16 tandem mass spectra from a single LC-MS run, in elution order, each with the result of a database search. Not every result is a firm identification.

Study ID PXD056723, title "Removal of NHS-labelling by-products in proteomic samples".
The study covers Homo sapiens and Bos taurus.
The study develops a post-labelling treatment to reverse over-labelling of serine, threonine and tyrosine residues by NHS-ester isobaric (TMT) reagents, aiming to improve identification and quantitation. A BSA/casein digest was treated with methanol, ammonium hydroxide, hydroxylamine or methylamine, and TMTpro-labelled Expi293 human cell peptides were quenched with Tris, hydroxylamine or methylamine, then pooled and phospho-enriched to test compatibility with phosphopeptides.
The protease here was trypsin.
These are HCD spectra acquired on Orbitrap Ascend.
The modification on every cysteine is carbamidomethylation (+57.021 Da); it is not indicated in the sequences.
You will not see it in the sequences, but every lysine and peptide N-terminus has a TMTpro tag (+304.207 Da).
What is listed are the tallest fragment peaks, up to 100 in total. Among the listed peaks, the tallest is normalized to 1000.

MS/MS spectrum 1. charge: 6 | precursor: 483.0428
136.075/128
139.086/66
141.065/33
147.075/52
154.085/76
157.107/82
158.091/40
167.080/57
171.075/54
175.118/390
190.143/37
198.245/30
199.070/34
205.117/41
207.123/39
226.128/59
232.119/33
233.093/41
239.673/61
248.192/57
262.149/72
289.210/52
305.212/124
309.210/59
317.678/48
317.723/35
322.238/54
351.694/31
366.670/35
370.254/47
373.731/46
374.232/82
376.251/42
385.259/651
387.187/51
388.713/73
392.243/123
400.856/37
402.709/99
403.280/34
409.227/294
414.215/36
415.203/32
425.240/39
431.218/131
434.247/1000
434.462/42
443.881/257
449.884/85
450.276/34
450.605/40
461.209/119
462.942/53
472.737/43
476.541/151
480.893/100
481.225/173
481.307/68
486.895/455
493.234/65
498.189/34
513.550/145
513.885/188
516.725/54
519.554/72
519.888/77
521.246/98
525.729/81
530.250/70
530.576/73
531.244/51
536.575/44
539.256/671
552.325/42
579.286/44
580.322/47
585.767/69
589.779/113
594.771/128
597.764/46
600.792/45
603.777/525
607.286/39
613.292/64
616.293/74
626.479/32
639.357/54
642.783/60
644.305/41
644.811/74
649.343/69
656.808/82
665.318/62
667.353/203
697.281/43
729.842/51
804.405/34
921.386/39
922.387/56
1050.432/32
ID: STSSHGTDEMESSSYRDRS(ph)PHR (confidence 0.90)
Cleavages seen: 12 of 21
Ions assigned: 175.118 [y1], 409.227 [y3], 205.117 [y3(2+)], 366.670 [y5(2+)], 476.541 [y11(3+)], 519.554 [y12(3+)], 697.281 [y17(3+)], 392.243 [b1], 580.322 [b3], 667.353 [b4], 804.405 [b5], 402.709 [b5(2+)], 431.218 [b6(2+)], 539.256 [b8(2+)], 603.777 [b9(2+)], 157.107 [y1-18], 158.091 [y1-17], 317.678 [y5-98(2+)], 665.318 [y11-98(2+)], 729.842 [y12-98(2+)], 649.343 [b4-18], 472.737 [b7-18(2+)], 530.250 [b8-18(2+)], 594.771 [b9-18(2+)], 552.325 [a3], 639.357 [a4], 136.075 [Imm-Y], 305.212 [tag ion], 519.888 [y12(3+) 13C]

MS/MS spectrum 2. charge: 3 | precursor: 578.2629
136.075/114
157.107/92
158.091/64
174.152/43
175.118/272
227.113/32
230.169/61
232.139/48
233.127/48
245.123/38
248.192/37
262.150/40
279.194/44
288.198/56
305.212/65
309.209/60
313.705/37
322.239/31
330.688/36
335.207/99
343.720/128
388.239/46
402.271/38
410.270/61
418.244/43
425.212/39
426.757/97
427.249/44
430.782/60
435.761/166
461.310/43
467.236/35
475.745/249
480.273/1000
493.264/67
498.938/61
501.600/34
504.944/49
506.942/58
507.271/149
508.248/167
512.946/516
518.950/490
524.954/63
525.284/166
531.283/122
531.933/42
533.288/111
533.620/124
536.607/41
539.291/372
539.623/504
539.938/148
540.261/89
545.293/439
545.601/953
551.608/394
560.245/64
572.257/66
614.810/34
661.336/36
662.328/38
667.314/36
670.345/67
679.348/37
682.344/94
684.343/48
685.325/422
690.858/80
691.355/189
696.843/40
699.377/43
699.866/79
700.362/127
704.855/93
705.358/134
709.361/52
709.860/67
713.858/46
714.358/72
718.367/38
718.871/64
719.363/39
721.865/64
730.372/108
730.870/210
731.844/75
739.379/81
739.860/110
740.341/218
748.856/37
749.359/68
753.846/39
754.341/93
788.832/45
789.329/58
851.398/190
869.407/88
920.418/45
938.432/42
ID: RRS(ph)PS(ph)PYYSR (confidence 0.99)
Cleavages seen: 6 of 9
Ions assigned: 175.118 [y1], 262.150 [y2], 425.212 [y3], 685.325 [y5], 461.310 [b1], 309.209 [b2(2+)], 157.107 [y1-18], 158.091 [y1-17], 245.123 [y2-17], 667.314 [y5-18], 754.341 [y6-98], 851.398 [y7-98], 343.720 [b3-98(2+)], 475.745 [b5-98(2+)], 545.601 [precursor-98(3+)], 572.257 [precursor-18(3+)], 136.075 [Imm-Y], 305.212 [tag ion]

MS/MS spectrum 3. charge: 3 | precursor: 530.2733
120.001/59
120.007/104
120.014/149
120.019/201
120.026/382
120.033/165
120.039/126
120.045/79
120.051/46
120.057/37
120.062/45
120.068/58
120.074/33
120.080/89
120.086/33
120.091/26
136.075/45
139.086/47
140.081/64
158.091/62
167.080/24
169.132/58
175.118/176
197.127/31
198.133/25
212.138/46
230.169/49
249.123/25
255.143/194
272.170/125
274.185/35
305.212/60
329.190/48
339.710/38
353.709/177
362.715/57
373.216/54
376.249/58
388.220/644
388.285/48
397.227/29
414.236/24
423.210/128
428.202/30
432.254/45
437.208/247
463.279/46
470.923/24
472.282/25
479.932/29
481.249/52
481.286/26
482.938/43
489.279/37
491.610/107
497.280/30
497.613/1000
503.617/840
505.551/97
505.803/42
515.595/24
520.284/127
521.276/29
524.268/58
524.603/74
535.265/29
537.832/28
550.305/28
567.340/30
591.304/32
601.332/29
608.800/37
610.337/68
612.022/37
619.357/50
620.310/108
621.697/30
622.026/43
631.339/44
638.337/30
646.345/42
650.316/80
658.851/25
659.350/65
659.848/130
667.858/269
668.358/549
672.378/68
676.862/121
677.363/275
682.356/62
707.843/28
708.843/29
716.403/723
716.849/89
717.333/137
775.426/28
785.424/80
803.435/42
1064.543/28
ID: ASSRS(ph)PVFTPR (confidence 0.98)
Cleavages seen: 10 of 10
Ions assigned: 175.118 [y1], 272.170 [y2], 373.216 [y3], 520.284 [y4], 619.357 [y5], 716.403 [y6], 376.249 [b1], 463.279 [b2], 550.305 [b3], 353.709 [b4(2+)], 437.208 [b5(2+)], 535.265 [b7(2+)], 608.800 [b8(2+)], 707.843 [b10(2+)], 158.091 [y1-17], 255.143 [y2-17], 785.424 [y7-98], 775.426 [b5-98], 388.220 [b5-98(2+)], 428.202 [b5-18(2+)], 610.337 [b9-98(2+)], 650.316 [b9-18(2+)], 497.613 [precursor-98(3+)], 524.268 [precursor-18(3+)], 524.603 [precursor-17(3+)], 169.132 [int PV-28], 197.127 [int PV], 249.123 [int FT], 120.080 [Imm-F], 305.212 [tag ion]

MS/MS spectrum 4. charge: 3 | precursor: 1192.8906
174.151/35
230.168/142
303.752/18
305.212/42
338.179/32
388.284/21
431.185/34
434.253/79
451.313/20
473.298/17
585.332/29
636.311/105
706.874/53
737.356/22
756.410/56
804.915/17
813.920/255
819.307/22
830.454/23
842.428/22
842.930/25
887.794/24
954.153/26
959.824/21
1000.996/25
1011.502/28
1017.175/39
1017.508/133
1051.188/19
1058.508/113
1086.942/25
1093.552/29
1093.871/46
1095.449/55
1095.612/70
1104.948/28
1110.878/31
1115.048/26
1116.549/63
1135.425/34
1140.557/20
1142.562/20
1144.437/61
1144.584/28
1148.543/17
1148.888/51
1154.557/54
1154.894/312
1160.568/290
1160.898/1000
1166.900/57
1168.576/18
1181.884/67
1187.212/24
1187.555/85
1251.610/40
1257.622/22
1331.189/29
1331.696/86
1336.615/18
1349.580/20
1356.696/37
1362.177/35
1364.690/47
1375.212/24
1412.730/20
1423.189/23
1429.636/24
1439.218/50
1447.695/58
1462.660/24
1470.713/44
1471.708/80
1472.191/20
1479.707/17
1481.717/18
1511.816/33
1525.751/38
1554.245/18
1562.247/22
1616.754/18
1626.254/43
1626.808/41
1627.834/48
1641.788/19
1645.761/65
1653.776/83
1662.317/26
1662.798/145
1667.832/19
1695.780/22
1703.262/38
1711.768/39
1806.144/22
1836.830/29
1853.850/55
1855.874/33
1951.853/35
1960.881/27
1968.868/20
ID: ESDTKNEVNGTSEDIKSEGDTQS(ph)N (confidence 0.65); alternatively ESDTKNEVNGTSEDIKSEGDT(ph)QSN (confidence 0.15); alternatively ESDTKNEVNGTSEDIKS(ph)EGDTQSN (confidence 0.10)
Ions assigned (top candidate): 1349.580 [y9], 1462.660 [y10], 1951.853 [y15], 434.253 [b1], 636.311 [b3], 737.356 [b4], 585.332 [b5(2+)], 1412.730 [b7], 706.874 [b7(2+)], 1511.816 [b8], 756.410 [b8(2+)], 431.185 [y4-98], 819.307 [y8-98], 1251.610 [y9-98], 1364.690 [y10-98], 1479.707 [y11-98], 1695.780 [y13-98], 1853.850 [y15-98], 804.915 [b9-17(2+)], 1187.212 [precursor-17(3+)], 305.212 [tag ion], 1187.555 [precursor-17(3+) 13C]

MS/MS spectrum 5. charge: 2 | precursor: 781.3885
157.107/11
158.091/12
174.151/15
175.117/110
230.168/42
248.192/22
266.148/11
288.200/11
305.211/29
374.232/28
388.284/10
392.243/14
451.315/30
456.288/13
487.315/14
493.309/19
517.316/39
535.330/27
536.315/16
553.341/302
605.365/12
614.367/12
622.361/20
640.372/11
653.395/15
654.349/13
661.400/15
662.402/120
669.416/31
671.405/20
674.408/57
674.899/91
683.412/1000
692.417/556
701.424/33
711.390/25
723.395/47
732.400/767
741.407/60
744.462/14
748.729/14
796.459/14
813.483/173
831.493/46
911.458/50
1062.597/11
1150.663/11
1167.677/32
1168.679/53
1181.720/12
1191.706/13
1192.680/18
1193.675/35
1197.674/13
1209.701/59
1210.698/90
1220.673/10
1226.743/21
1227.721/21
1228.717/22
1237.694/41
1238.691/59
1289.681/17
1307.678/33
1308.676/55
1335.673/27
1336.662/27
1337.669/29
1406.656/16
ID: S(ph)LTRS(ph)PPAIR (confidence 0.55); alternatively SLT(ph)RS(ph)PPAIR (confidence 0.40)
Ions assigned (top candidate): 175.117 [y1], 288.200 [y2], 456.288 [y4], 553.341 [y5], 157.107 [y1-18], 158.091 [y1-17], 536.315 [y5-17], 622.361 [y6-98], 487.315 [b2-98], 744.462 [b4-98], 911.458 [b5-98], 1289.681 [b9-98], 732.400 [precursor-98(2+)], 266.148 [int PPA]

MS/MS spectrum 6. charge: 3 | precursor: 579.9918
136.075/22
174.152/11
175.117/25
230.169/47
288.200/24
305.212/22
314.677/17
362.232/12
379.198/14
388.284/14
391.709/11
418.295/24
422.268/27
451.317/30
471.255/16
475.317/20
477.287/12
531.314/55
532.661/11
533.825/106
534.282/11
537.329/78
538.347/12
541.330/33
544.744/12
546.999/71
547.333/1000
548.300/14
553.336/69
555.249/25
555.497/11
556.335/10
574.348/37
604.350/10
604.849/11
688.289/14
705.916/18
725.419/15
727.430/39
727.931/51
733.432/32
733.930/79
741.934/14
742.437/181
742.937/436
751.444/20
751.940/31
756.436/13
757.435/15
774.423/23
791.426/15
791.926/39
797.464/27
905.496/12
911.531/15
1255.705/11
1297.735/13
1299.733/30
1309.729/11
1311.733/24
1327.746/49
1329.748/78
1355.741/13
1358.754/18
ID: LS(ph)SLRASTSK (confidence 0.55); alternatively LSS(ph)LRASTSK (confidence 0.45)
Ions assigned (top candidate): 451.317 [y1], 538.347 [y2], 797.464 [y5], 477.287 [y6(2+)], 533.825 [y7(2+)], 418.295 [b1], 471.255 [b5(2+)], 574.348 [b3-98], 422.268 [b5-98(2+)], 547.333 [precursor-98(3+)], 305.212 [tag ion]

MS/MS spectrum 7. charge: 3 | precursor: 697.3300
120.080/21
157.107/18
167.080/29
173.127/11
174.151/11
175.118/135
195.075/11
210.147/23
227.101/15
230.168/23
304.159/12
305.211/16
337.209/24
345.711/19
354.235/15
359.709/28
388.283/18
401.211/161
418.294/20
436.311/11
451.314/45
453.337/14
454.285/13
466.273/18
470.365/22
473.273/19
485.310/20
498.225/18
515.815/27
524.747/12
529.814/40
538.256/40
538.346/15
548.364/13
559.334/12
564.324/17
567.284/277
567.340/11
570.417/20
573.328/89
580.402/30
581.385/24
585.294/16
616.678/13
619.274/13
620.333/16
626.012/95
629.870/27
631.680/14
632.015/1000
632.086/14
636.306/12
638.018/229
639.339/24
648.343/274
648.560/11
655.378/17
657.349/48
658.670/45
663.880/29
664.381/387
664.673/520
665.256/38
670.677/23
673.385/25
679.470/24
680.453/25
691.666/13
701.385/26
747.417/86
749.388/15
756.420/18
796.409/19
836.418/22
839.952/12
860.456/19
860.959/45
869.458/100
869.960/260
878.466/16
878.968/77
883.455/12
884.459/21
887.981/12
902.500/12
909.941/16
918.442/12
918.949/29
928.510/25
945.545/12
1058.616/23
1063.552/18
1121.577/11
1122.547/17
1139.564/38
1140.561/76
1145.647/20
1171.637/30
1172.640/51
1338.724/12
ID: ARGEIGGLSLS(ph)PS(ph)PER (confidence 0.99)
Cleavages seen: 9 of 15
Protein match: Scavenger receptor class F member 2 (SCARF2, Q96GP6)
Ions assigned: 175.118 [y1], 304.159 [y2], 401.211 [y3], 665.256 [y5], 359.709 [b4(2+)], 473.273 [b7(2+)], 1058.616 [b8], 529.814 [b8(2+)], 1145.647 [b9], 573.328 [b9(2+)], 629.870 [b10(2+)], 157.107 [y1-18], 567.284 [y5-98], 701.385 [b4-17], 928.510 [b7-17], 564.324 [b9-18(2+)], 664.381 [b11-98(2+)], 796.409 [b13-98(2+)], 664.673 [precursor-98(3+)], 305.211 [tag ion]

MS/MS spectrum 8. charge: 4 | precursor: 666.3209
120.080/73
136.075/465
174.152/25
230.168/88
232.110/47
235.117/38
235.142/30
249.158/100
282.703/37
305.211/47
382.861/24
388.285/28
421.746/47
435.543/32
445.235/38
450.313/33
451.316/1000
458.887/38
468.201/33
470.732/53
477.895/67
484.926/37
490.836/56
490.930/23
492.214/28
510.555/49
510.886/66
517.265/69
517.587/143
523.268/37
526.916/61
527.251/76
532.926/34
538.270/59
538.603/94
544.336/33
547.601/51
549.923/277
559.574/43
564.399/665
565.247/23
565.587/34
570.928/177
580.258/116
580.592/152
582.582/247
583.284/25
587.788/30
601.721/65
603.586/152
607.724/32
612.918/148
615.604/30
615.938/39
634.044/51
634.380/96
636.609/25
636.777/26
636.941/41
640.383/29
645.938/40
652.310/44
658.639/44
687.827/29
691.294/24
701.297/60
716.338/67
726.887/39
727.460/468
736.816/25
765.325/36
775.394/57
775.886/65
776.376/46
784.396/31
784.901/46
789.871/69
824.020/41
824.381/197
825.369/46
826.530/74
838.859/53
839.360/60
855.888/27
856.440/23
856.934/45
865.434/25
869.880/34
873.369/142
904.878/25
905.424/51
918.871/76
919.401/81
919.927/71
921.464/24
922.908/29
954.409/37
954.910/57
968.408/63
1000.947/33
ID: SRS(ph)RS(ph)PHEAGFCVYLK (confidence 0.45); alternatively S(ph)RSRS(ph)PHEAGFCVYLK (confidence 0.40); alternatively S(ph)RS(ph)RSPHEAGFCVYLK (confidence 0.10)
Ions assigned (top candidate): 451.316 [y1], 564.399 [y2], 282.703 [y2(2+)], 727.460 [y3], 826.530 [y4], 636.777 [b7(2+)], 701.297 [b8(2+)], 736.816 [b9(2+)], 765.325 [b10(2+)], 510.555 [b10(3+)], 838.859 [b11(2+)], 559.574 [b11(3+)], 918.871 [b12(2+)], 612.918 [b12(3+)], 968.408 [b13(2+)], 645.938 [b13(3+)], 470.732 [b5-98(2+)], 587.788 [b7-98(2+)], 652.310 [b8-98(2+)], 687.827 [b9-98(2+)], 716.338 [b10-98(2+)], 789.871 [b11-98(2+)], 869.880 [b12-98(2+)], 1000.947 [b14-98(2+)], 235.117 [int PH], 492.214 [int PHEAG], 120.080 [Imm-F], 136.075 [Imm-Y], 305.211 [tag ion], 510.886 [b10(3+) 13C], 839.360 [b11(2+) 13C]

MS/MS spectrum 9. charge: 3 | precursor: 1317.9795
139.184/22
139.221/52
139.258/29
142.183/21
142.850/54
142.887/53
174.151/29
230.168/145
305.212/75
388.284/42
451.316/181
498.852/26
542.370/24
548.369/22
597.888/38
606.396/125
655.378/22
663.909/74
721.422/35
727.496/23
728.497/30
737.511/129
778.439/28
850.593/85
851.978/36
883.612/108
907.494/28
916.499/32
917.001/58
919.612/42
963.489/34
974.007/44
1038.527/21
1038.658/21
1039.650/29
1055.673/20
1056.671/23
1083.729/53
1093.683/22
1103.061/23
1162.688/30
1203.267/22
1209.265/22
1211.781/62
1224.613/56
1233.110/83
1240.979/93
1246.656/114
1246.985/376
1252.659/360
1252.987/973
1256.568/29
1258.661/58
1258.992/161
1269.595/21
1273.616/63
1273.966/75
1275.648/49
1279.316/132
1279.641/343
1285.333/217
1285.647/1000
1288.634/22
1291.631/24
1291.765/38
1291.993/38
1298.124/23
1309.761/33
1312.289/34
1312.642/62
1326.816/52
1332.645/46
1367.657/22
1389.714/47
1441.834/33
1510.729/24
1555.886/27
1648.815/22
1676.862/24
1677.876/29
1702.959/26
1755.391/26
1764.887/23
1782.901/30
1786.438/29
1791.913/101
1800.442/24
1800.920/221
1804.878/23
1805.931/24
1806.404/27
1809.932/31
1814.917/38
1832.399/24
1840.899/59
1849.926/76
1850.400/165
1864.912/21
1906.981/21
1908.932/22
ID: KLS(ph)SSS(ph)EPYEEDEFNDDQSIKK (confidence 0.35); alternatively KLS(ph)SSSEPY(ph)EEDEFNDDQSIKK (confidence 0.15); alternatively KLSS(ph)SS(ph)EPYEEDEFNDDQSIKK (confidence 0.10); alternatively KLSSS(ph)S(ph)EPYEEDEFNDDQSIKK (confidence 0.10)
Ions assigned (top candidate): 451.316 [y1], 883.612 [y2], 498.852 [y3(2+)], 1083.729 [y4], 542.370 [y4(2+)], 1211.781 [y5], 606.396 [y5(2+)], 1326.816 [y6], 663.909 [y6(2+)], 1441.834 [y7], 721.422 [y7(2+)], 1555.886 [y8], 778.439 [y8(2+)], 1702.959 [y9], 851.978 [y9(2+)], 916.499 [y10(2+)], 974.007 [y11(2+)], 1038.527 [y12(2+)], 1103.061 [y13(2+)], 1233.110 [y15(2+)], 737.511 [b1], 850.593 [b2], 597.888 [y5-17(2+)], 907.494 [y10-18(2+)], 1288.634 [y16-18(2+)], 919.612 [b3-98], 1093.683 [b5-98], 1389.714 [b7-98], 1312.289 [precursor-17(3+)], 305.212 [tag ion], 917.001 [y10(2+) 13C]

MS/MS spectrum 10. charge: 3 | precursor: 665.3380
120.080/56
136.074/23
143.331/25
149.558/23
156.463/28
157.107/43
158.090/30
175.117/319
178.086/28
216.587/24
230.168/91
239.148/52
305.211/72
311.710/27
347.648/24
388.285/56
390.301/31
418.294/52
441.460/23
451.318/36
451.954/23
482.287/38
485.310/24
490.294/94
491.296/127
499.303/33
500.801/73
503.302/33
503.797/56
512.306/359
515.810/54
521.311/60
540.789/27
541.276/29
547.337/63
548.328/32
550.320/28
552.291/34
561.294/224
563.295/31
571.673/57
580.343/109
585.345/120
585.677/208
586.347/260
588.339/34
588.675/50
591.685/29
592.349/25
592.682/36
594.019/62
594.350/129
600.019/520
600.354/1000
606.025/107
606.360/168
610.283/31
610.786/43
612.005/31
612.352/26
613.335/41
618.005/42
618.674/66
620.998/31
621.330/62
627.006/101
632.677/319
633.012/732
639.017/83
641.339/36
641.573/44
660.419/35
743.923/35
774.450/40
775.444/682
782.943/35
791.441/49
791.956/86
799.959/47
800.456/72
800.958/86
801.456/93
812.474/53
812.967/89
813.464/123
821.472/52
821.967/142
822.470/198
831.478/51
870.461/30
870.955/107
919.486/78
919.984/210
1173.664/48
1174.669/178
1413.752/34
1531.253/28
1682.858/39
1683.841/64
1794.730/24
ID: LELDVRS(ph)VTS(ph)VRR (confidence 0.95)
Cleavages seen: 6 of 12
Protein match: Ribosome biogenesis protein SLX9 homolog (SLX9, Q9NSI2)
Ions assigned: 175.117 [y1], 610.283 [y9(2+)], 418.294 [b1], 547.337 [b2], 660.419 [b3], 775.444 [b4], 515.810 [b6(2+)], 157.107 [y1-18], 158.090 [y1-17], 499.303 [y4-98], 600.354 [y5-98], 561.294 [y9-98(2+)], 550.320 [b7-98(2+)], 390.301 [a1], 632.677 [precursor-98(3+)], 305.211 [tag ion], 610.786 [y9(2+) 13C]

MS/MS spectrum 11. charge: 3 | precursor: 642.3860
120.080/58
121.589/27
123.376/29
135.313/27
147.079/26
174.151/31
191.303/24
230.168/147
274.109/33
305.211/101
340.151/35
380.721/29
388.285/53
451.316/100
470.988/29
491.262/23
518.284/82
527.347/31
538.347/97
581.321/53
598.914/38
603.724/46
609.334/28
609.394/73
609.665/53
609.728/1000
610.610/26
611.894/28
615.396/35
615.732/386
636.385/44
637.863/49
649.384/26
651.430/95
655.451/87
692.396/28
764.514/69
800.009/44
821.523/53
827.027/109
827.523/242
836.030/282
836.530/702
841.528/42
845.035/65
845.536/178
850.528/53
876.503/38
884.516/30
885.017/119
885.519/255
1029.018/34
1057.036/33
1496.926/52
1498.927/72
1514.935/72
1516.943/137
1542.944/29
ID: GSS(ph)LKILSK (confidence 0.60); alternatively GS(ph)SLKILSK (confidence 0.40)
Ions assigned (top candidate): 451.316 [y1], 538.347 [y2], 651.430 [y3], 764.514 [y4], 598.914 [y5(2+)], 655.451 [y6(2+)], 581.321 [b5(2+)], 637.863 [b6(2+)], 518.284 [b3-98], 609.728 [precursor-98(3+)], 636.385 [precursor-18(3+)], 305.211 [tag ion]

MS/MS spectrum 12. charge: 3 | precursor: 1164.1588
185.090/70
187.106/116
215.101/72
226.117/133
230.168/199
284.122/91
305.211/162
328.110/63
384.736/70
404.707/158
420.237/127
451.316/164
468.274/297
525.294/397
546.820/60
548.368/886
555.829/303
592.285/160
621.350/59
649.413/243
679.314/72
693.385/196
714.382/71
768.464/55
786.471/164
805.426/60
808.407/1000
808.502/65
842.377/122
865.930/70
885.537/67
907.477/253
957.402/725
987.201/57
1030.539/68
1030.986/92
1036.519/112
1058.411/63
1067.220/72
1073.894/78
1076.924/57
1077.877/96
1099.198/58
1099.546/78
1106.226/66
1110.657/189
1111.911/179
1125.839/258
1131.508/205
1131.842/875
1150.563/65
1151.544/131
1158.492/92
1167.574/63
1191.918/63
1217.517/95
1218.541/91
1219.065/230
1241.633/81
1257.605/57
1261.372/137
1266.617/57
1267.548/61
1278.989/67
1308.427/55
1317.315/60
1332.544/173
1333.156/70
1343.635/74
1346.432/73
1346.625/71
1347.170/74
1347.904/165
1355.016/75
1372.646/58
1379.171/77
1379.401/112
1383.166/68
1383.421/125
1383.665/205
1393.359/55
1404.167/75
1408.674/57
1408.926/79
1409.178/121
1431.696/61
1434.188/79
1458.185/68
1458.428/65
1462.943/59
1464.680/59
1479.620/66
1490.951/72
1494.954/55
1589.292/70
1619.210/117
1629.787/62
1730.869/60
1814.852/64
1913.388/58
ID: DGDSYDPYDFS(ph)DTEEEMPQVHTPK (confidence 0.65); alternatively DGDSYDPYDFSDT(ph)EEEMPQVHTPK (confidence 0.30)
Protein match: DNA replication licensing factor MCM3 (MCM3, P25205)
Ions assigned (top candidate): 451.316 [y1], 548.368 [y2], 649.413 [y3], 786.471 [y4], 885.537 [y5], 1110.657 [y7], 555.829 [y7(2+)], 621.350 [y8(2+)], 1267.548 [y18(2+)], 420.237 [b1], 592.285 [b3], 679.314 [b4], 842.377 [b5], 957.402 [b6], 1217.517 [b8], 1332.544 [b9], 1479.620 [b10], 768.464 [y4-18], 384.736 [y4-18(2+)], 546.820 [y7-18(2+)], 1030.986 [y15-98(2+)], 1131.508 [precursor-98(3+)], 1158.492 [precursor-17(3+)], 305.211 [tag ion]

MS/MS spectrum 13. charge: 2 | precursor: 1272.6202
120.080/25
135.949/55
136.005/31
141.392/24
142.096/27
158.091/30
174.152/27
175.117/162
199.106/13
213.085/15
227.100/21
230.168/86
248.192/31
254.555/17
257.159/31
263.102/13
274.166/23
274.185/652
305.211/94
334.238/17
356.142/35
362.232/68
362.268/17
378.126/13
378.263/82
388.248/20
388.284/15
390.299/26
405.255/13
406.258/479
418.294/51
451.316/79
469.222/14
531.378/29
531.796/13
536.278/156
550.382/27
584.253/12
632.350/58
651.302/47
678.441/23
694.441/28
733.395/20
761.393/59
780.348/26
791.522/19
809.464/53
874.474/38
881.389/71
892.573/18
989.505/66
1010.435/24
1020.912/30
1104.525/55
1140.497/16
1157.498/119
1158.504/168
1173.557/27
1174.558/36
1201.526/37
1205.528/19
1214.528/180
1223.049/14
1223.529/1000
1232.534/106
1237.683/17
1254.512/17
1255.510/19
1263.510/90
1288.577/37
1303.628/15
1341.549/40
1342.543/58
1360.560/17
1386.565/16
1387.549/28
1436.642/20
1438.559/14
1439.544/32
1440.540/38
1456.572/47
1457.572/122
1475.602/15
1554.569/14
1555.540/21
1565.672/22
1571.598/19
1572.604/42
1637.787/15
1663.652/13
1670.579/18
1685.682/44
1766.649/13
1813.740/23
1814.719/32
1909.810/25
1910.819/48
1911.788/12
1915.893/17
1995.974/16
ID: IIYDS(ph)DSESEETLQVK (confidence 0.75); alternatively IIYDSDS(ph)ESEETLQVK (confidence 0.15)
Protein match: Replication factor C subunit 1 (RFC1, P35251)
Ions assigned (top candidate): 451.316 [y1], 550.382 [y2], 678.441 [y3], 791.522 [y4], 892.573 [y5], 1237.683 [y8], 418.294 [b1], 531.378 [b2], 694.441 [b3], 809.464 [b4], 1915.893 [y14-98], 390.299 [a1], 305.211 [tag ion]

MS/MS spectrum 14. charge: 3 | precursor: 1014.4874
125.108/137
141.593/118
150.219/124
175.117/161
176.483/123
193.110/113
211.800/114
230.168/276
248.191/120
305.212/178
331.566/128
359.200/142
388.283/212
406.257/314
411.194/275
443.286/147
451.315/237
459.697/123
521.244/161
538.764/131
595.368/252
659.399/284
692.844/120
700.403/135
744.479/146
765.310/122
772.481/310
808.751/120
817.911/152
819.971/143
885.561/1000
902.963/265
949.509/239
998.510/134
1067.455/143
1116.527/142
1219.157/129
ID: TPGVLLPGAGGAAGFGMTS(ph)PPPPTS(ph)PSR (confidence 0.45); alternatively TPGVLLPGAGGAAGFGMT(ph)SPPPPTS(ph)PSR (confidence 0.05)
Ions assigned (top candidate): 175.117 [y1], 359.200 [y3], 406.257 [b1], 659.399 [b4], 772.481 [b5], 885.561 [b6], 411.194 [int PGAGGA], 305.212 [tag ion]

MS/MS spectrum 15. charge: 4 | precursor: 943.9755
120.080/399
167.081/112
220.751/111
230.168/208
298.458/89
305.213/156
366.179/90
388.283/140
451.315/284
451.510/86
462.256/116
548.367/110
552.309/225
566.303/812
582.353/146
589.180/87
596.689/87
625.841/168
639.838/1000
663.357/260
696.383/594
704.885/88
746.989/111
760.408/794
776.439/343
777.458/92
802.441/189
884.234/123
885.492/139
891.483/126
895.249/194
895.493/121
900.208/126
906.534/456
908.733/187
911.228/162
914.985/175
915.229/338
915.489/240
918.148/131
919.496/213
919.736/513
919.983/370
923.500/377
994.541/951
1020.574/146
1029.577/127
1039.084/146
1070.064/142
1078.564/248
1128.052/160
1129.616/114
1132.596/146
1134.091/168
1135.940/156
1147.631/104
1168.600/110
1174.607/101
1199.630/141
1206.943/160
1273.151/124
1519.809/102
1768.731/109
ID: QTELFAHFIQPSAQKS(ph)PTS(ph)PLNMK (confidence 0.55); alternatively QTELFAHFIQPS(ph)AQKSPTS(ph)PLNMK (confidence 0.20); alternatively QTELFAHFIQPSAQKSPT(ph)S(ph)PLNMK (confidence 0.10); alternatively QTELFAHFIQPS(ph)AQKS(ph)PTSPLNMK (confidence 0.05)
Ions assigned (top candidate): 451.315 [y1], 582.353 [y2], 906.534 [y5], 663.357 [b3], 776.439 [b4], 923.500 [b5], 994.541 [b6], 566.303 [b7(2+)], 639.838 [b8(2+)], 696.383 [b9(2+)], 1519.809 [b10], 760.408 [b10(2+)], 1078.564 [y14-98(2+)], 120.080 [Imm-F], 305.213 [tag ion]

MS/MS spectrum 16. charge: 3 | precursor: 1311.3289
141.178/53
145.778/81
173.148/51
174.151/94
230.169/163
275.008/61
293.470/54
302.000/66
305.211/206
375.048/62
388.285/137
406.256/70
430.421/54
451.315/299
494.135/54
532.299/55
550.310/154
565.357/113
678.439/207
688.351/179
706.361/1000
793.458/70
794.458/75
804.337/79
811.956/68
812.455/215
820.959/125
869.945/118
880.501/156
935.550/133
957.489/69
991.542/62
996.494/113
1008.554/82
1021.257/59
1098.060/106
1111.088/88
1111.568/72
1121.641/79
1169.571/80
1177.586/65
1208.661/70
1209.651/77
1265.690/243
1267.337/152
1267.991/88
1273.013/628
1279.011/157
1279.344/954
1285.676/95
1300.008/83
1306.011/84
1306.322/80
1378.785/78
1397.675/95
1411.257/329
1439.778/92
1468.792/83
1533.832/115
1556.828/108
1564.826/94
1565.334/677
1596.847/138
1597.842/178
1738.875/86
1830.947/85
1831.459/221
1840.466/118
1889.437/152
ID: TGSSS(ph)PPGGPPKPGSQLDSMLGSLQSDLNK (confidence 0.75); alternatively TGSS(ph)SPPGGPPKPGSQLDSMLGSLQSDLNK (confidence 0.25)
Ions assigned (top candidate): 451.315 [y1], 565.357 [y2], 678.439 [y3], 793.458 [y4], 880.501 [y5], 1008.554 [y6], 1121.641 [y7], 1208.661 [y8], 1265.690 [y9], 1378.785 [y10], 1596.847 [y12], 1564.826 [y25(2+)], 406.256 [b1], 550.310 [b3], 804.337 [b5], 1738.875 [b12], 869.945 [b12(2+)], 1111.088 [b17(2+)], 991.542 [y6-17], 532.299 [b3-18], 706.361 [b5-98], 957.489 [b8-98], 1111.568 [b10-98], 820.959 [b12-98(2+)], 1397.675 [b23-17(2+)], 305.211 [tag ion], 1597.842 [y12 13C]